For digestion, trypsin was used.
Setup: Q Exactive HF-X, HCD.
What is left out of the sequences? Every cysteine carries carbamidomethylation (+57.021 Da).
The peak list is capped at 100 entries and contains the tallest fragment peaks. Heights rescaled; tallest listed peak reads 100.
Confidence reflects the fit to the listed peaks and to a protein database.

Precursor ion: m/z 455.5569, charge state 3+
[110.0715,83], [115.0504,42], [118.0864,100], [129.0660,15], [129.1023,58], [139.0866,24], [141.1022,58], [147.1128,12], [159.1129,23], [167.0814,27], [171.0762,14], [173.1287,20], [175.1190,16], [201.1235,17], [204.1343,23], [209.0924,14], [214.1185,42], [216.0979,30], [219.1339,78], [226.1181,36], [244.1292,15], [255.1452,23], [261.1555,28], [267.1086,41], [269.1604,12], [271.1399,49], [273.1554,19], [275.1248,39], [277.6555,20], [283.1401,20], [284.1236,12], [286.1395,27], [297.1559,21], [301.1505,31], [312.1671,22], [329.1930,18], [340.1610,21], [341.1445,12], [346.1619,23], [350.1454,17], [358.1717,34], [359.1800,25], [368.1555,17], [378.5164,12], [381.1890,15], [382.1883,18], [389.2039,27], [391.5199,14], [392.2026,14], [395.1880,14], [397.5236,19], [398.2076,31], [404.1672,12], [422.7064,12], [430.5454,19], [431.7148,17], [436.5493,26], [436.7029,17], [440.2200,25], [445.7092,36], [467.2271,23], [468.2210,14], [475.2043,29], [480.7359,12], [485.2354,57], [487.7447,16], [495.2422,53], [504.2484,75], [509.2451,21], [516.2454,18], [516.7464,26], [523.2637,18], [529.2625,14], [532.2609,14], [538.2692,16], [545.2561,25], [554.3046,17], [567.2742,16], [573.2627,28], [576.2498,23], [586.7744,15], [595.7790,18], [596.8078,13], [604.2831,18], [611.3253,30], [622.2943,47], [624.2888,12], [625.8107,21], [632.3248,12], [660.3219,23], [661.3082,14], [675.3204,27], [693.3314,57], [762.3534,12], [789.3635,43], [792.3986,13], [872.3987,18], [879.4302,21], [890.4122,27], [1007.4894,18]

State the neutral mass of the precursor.
The calculation (m/z − 1.00728) × 3 returns 1363.649 Da.

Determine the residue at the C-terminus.
Valine, V.

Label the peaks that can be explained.
y1+ 118.0864; y2+ 219.1339; y4+ 485.2354; y5+ 622.2943; y6+ 693.3314; y7+ 792.3986; y8+ 879.4302; y8++ 440.2200; y10+ 1007.4894; y10++ 504.2484; b2+ 358.1717; b5+ 573.2627; b9++ 509.2451; b11++ 624.2888; y2-H2O+ 201.1235; y4-H2O+ 467.2271; y5-H2O+ 604.2831; y6-H2O+ 675.3204; y10-H2O++ 495.2422; b2-H2O+ 340.1610; b2-NH3+ 341.1445; b2-NH3++ 171.0762; b4-H2O+ 468.2210; b8-H2O++ 431.7148; int(GAS) 216.0979; int(AHH) 346.1619; int(HET-H2O) 350.1454; int(HET) 368.1555; int(HHE) 404.1672; int(AHHE) 475.2043; immonium H 110.0715

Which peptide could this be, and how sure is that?
DK[+114.0429]GASVAHHETV
Estimated probability: 99%

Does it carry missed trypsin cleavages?
No missed cleavages.